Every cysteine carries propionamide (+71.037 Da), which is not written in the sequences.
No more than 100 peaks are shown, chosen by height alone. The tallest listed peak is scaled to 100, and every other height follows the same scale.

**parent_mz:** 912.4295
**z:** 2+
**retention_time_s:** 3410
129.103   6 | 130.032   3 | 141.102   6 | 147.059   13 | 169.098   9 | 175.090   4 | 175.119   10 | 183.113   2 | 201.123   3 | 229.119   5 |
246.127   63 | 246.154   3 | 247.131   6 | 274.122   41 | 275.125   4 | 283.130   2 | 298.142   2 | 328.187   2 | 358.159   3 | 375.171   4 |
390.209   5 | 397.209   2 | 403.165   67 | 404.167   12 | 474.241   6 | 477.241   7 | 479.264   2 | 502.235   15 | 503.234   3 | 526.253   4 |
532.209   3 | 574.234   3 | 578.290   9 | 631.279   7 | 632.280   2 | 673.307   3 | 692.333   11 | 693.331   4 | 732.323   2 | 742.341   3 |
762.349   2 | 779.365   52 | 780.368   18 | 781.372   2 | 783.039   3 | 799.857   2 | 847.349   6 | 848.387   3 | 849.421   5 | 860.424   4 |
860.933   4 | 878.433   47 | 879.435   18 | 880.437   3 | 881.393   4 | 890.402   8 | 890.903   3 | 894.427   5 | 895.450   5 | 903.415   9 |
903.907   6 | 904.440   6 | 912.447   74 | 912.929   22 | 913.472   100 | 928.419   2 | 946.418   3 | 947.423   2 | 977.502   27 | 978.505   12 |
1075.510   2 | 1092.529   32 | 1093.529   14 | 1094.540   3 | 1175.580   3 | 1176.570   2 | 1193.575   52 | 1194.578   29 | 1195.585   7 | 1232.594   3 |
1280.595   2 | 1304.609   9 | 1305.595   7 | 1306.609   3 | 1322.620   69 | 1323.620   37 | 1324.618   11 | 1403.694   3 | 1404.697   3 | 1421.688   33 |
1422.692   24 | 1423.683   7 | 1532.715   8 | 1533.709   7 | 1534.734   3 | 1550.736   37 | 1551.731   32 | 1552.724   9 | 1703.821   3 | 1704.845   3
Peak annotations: 147.059: a1 | 175.119: y1 | 201.123: VE-CO internal | 229.119: VE internal | 246.127: a2 | 246.154: y2 | 247.131: a2 M+1 | 274.122: b2 | 275.125: b2 M+1 | 328.187: VEV internal | 358.159: EVE internal | 375.171: a3 | 390.209: y4 | 403.165: b3 | 404.167: b3 M+1 | 474.241: a4 | 477.241: y5 | 502.235: b4 | 503.234: b4 M+1 | 578.290: y6 | 631.279: b5 | 632.280: b5 M+1 | 692.333: y7 | 693.331: y7 M+1 | 732.323: b6 | 779.365: y8 | 780.368: y8 M+1 | 781.372: y8 M+2 | 847.349: b7 | 860.424: y9-H2O | 878.433: y9 | 879.435: y9 M+1 | 880.437: y9 M+2 | 903.415: prec-H2O 2+ | 946.418: b8 | 947.423: b8 M+1 | 977.502: y10 | 978.505: y10 M+1 | 1075.510: y11-NH3 | 1092.529: y11 | 1093.529: y11 M+1 | 1094.540: y11 M+2 | 1193.575: y12 | 1194.578: y12 M+1 | 1195.585: y12 M+2 | 1304.609: y13-H2O | 1305.595: y13-NH3 | 1306.609: y13-NH3 M+1 | 1322.620: y13 | 1323.620: y13 M+1 | 1324.618: y13 M+2 | 1421.688: y14 | 1422.692: y14 M+1 | 1423.683: y14 M+2 | 1532.715: y15-H2O | 1533.709: y15-H2O M+1 | 1550.736: y15 | 1551.731: y15 M+1 | 1552.724: y15 M+2
Top candidate: CVEVETDVVSNTSGSAR - 99%
Mods: only the fixed ones
Chemical formula: C72H122N22O31S
Matched intensity: 74%
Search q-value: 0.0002
Organism: Homo sapiens
Neutral mass: 1822.844 Da

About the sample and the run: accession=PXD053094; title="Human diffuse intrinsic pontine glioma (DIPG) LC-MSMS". Taxonomy: Homo sapiens. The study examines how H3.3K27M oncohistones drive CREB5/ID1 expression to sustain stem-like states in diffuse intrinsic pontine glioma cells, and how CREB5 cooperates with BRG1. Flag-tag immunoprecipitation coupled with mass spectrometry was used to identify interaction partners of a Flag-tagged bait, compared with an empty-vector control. Protein digestion was performed with trypsin. Fragmentation by HCD; spectra measured on Q Exactive HF.